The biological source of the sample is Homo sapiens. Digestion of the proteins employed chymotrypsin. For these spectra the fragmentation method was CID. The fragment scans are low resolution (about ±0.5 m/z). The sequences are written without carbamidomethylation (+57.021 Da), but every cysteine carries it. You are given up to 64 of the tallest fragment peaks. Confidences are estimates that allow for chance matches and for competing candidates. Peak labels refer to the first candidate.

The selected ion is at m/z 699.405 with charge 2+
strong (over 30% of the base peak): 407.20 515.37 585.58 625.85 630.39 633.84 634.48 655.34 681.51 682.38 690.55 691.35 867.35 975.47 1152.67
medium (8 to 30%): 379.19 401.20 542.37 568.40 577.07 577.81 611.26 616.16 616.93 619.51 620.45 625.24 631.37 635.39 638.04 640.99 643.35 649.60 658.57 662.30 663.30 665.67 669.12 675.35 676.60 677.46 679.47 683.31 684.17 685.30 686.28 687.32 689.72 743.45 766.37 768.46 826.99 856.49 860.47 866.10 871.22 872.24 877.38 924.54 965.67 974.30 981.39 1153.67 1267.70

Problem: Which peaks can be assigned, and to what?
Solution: 630.39 [y5], 743.45 [y6 +I], 856.49 [y7 +I], 542.37 [b5], 655.34 [b6 +I], 768.46 [b7 +I], 924.54 [b8 +R], 1152.67 [b10 +DL], 1267.70 [y11-NH3], 401.20 [a4], 633.84 [b11(2+) or y11-H2O(2+)], 690.55 [precursor-H2O(2+)], 631.37 [y5+i], 1153.67 [b10+i]

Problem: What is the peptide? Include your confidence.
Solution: LADEIIIRDLNI
Confidence: 0.99